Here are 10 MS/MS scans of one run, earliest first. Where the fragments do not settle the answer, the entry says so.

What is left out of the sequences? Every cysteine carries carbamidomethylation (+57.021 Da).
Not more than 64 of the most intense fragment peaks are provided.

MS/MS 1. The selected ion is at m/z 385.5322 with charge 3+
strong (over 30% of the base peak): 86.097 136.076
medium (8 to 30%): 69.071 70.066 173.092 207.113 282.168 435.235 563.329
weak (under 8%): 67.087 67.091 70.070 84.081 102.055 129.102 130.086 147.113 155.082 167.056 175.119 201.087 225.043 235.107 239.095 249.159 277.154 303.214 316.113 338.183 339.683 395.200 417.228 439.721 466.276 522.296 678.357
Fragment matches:
147.113  y1 +K
303.214  y2 +R
466.276  y3 +Y
563.329  y4 +P
282.168  y4 2+
678.357  y5 +D
339.683  y5 2+
439.721  y7 2+ +AE
277.154  b2 +IY
129.102  y1-H2O
130.086  y1-NH3
395.200  y6-H2O 2+
249.159  a2
173.092  AE-CO internal
201.087  AE internal
207.113  YA-CO internal
235.107  YA internal
316.113  AED internal
70.066  imm. P
84.081  imm. K-NH3
86.097  imm. L/I
102.055  imm. E
136.076  imm. Y
Proposed peptide: IYAEDPYRK (0.99)

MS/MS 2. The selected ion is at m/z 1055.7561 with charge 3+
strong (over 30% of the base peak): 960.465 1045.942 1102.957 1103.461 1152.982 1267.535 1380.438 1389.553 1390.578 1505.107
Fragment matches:
960.465  y8
1045.942  y19 2+
1102.957  y20 2+ +N
1267.535  y23 2+ +DDV
1389.553  y25 2+ +DE
1103.461  y20 2+ iso1
Proposed peptide: ASGGDDEDDVNGGDRAVDDDDDDVEEELAR (0.60)

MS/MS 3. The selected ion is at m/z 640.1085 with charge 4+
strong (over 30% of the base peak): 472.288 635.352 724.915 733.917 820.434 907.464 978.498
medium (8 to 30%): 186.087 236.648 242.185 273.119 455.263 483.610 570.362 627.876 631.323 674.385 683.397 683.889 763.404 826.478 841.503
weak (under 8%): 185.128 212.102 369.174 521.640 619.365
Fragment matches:
472.288  y4
236.648  y4 2+
635.352  y5 +Y
763.404  y6 +Q
820.434  y7 +G
907.464  y8 +S
978.498  y9 +A
242.185  b2 +IK
570.362  b6
619.365  b13 2+
683.397  b14 2+ +Q
733.917  b15 2+ +T
455.263  y4-NH3
674.385  b14-H2O 2+
724.915  b15-H2O 2+
185.128  IA internal
186.087  GQ internal
273.119  SGQ internal
Proposed peptide: IKGASINGVKPTAQTIASGQYPLSR (0.90)

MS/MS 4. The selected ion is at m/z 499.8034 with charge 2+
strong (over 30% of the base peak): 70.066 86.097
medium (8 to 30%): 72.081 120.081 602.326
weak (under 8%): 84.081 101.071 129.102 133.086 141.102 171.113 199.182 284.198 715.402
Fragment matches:
602.326  y7
715.402  y8 +L
171.113  b2 +IG
284.198  b3 +L
129.102  y1-H2O
72.081  imm. V
84.081  imm. K-NH3
86.097  imm. L/I
Proposed peptide: IGLLGVNGAGK (0.90)

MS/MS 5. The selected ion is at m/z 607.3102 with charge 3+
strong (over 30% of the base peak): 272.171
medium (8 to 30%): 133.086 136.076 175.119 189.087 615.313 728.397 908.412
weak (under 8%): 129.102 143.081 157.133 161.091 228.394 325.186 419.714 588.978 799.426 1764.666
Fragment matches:
175.119  y1 +R
272.171  y2 +P
615.313  y5 +DID
728.397  y6 +L
799.426  y7 +A
189.087  b2 +ST
908.412  b9
161.091  a2
136.076  imm. Y
Proposed peptide: STYGKEGANLALDIDPR (0.90)

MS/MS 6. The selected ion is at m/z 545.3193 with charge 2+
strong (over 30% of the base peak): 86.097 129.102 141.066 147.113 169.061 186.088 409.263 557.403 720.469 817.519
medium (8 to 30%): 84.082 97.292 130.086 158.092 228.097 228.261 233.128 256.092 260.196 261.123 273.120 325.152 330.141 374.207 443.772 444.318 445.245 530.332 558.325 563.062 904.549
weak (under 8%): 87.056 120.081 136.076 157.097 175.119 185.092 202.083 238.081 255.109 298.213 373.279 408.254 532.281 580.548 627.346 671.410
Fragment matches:
147.113  y1 +K
260.196  y2 +L
373.279  y3 +L
444.318  y4 +A
557.403  y5 +I
720.469  y6 +Y
817.519  y7 +P
409.263  y7 2+
904.549  y8 +S
186.088  b2 +AN
273.120  b3 +S
129.102  y1-H2O
130.086  y1-NH3
443.772  y8-H2O 2+
169.061  b2-NH3
255.109  b3-H2O
256.092  b3-NH3
158.092  a2
157.097  SP-CO internal
185.092  SP internal
202.083  NS internal
233.128  PY-CO internal
261.123  PY internal
298.213  IAL internal
374.207  PYI internal
445.245  PYIA internal
558.325  PYIAL internal
671.410  PYIALL internal
84.082  imm. K-NH3
86.097  imm. L/I
87.056  imm. N
136.076  imm. Y
Proposed peptide: ANSPYIALLK (0.99)

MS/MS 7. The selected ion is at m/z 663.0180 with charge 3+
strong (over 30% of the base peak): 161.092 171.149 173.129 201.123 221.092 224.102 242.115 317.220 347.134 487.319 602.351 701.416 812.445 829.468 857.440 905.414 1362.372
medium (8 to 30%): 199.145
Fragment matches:
317.220  y3 +VAK
487.319  y5 +GL
602.351  y6 +D
701.416  y7 +V
829.468  y8 +Q
201.123  y2-NH3
812.445  y8-NH3
242.115  b3-H2O
171.149  VV-CO internal
199.145  VV internal
Proposed peptide: ASTVVANLSDAEQVDGLVAK (0.90)

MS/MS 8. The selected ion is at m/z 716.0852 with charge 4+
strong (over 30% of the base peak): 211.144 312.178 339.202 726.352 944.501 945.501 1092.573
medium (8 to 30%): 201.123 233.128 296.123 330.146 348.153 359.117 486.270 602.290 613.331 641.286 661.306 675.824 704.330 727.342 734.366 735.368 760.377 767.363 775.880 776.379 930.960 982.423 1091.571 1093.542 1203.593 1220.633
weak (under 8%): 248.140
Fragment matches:
312.178  y2 +HR
661.306  y5 +AYD
760.377  y6 +V
945.501  y8 +GK
1203.593  y10 +EE
602.290  y10 2+
675.824  y11 2+ +F
726.352  y12 2+ +T
775.880  y13 2+ +V
767.363  y13-NH3 2+
296.123  b3-H2O
201.123  SL internal
330.146  SPY-H2O internal
348.153  SPY internal
359.117  DQD internal
776.379  y13 2+ iso1
Proposed peptide: ESPYSLYDQDLVTFEEGKVAYDHR (0.90)

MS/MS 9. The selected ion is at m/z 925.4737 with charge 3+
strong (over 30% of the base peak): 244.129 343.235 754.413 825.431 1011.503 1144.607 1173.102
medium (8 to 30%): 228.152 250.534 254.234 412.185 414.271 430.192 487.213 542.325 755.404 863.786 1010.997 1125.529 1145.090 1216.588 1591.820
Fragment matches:
343.235  y3 +PVK
414.271  y4 +A
542.325  y6 +GA
754.413  y8 +PD
825.431  y15 2+
1144.607  y21 2+
1173.102  y22 2+ +G
430.192  b4
487.213  b5 +G
1125.529  b11
1010.997  b18 2+
1216.588  b23 2+
412.185  b4-H2O
244.129  DK internal
1011.503  b18 2+ iso1
Proposed peptide: GEDKGPLEALDIRPVWEDPDGAAPVK (0.90)

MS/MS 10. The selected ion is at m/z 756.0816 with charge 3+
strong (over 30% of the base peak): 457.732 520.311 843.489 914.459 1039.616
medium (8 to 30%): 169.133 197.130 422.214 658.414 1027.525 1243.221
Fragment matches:
658.414  y6
843.489  y8 +GQ
1039.616  y10 +PV
520.311  y10 2+
422.214  b8 2+
914.459  b9 +A
457.732  b9 2+
169.133  PV-CO internal
197.130  PV internal
Proposed peptide: ISEKQAADALAEPVGQIVEAVK (0.90)

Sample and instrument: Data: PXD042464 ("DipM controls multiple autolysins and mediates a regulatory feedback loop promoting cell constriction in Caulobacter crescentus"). Organism(s): Caulobacter vibrioides. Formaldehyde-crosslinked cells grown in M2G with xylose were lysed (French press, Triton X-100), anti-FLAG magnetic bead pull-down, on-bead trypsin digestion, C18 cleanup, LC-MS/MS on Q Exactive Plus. Sample conditions: strain: NA1000 derivative; material: cells; extract: anti-FLAG co-immunoprecipitation after formaldehyde crosslinking. Digestion: trypsin. The instrument was Q Exactive Plus, and the fragmentation method was HCD.